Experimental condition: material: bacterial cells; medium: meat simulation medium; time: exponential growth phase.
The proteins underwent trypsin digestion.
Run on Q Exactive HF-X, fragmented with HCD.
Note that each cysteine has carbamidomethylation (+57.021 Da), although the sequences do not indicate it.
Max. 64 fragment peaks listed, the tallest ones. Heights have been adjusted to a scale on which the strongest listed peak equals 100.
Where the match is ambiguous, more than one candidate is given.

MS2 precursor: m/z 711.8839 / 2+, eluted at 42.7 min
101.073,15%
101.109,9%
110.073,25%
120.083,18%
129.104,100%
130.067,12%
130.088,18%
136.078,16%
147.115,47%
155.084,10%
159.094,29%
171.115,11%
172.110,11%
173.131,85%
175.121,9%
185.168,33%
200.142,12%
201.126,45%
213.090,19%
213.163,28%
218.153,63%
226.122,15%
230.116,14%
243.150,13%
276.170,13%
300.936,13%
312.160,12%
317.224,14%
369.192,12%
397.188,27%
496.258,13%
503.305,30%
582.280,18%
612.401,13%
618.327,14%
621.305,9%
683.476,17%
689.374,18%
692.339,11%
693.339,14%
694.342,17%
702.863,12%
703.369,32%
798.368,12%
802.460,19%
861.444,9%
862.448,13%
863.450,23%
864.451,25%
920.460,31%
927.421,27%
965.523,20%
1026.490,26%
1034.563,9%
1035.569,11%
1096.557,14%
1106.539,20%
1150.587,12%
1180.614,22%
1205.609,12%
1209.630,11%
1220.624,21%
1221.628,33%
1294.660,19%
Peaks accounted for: 147.12 y1 +K; 218.15 y2 +A; 317.22 y3 +V; 503.31 y4 +W; 618.33 y5 +D; 689.37 y6 +A; 802.46 y7 +L; 965.52 y8 +Y; 1180.61 y10 +SQ; 1294.66 y11 +N; 243.15 b2 +KN; 621.31 b5 +SQY; 920.46 b8 +LAD; 1106.54 b9 +W; 1205.61 b10 +V; 129.10 y1-18; 130.09 y1-17; 200.14 y2-18; 201.13 y2-17; 226.12 b2-17; 101.11 a1; 703.37 prec-17^2+; 101.07 imm Q; 136.08 imm Y; 159.09 imm W
Call: KNSQYLADWVAK
Confidence: 99%
Bond coverage: 10 of 11
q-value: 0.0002
Measured neutral mass: 1421.753 Da
Order not fixed by the main ion series: S3-Q4